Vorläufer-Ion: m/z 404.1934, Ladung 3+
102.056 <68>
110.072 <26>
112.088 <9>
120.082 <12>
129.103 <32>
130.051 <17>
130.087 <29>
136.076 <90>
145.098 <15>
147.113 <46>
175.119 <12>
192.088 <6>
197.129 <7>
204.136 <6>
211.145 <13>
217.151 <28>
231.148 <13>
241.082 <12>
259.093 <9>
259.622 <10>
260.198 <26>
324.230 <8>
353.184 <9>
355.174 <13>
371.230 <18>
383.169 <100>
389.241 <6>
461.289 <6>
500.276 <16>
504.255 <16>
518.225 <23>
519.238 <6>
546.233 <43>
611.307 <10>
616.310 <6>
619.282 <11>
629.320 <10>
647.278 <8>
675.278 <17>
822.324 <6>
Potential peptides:
#1 EDRYEEEIK 90%
Modifications: none; Calculated monoisotopic mass: 1209.5513 Da; Mass error: +5.8 ppm; Bond coverage: 3 of 8; Precursor neutral mass: 1209.558 Da
What each peak is:
102.056 <68> [a(1)]
110.072 <26> [?]
112.088 <9> [immonium R-17]
120.082 <12> [?]
129.103 <32> [y(1)-18]
130.051 <17> [?]
130.087 <29> [y(1)-17]
136.076 <90> [immonium Y]
145.098 <15> [?]
147.113 <46> [y(1)]
175.119 <12> [?]
192.088 <6> [b(3)-18^2]
197.129 <7> [?]
204.136 <6> [?]
211.145 <13> [?]
217.151 <28> [?]
231.148 <13> [?]
241.082 <12> [EE-18 internal]
259.093 <9> [EE internal]
259.622 <10> [?]
260.198 <26> [y(2)]
324.230 <8> [?]
353.184 <9> [?]
355.174 <13> [?]
371.230 <18> [y(3)-18]
383.169 <100> [b(3)-18]
389.241 <6> [y(3)]
461.289 <6> [?]
500.276 <16> [y(4)-18]
504.255 <16> [?]
518.225 <23> [?]
519.238 <6> [?]
546.233 <43> [b(4)-18]
611.307 <10> [?]
616.310 <6> [?]
619.282 <11> [?]
629.320 <10> [y(5)-18]
647.278 <8> [?]
675.278 <17> [b(5)-18]
822.324 <6> [b(6)]

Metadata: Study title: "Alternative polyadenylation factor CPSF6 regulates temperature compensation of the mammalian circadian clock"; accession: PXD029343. Biological source: Homo sapiens. Sample details: strain: U-2 OS; material: cells. Protease used: trypsin. Acquired on Q Exactive HF with HCD.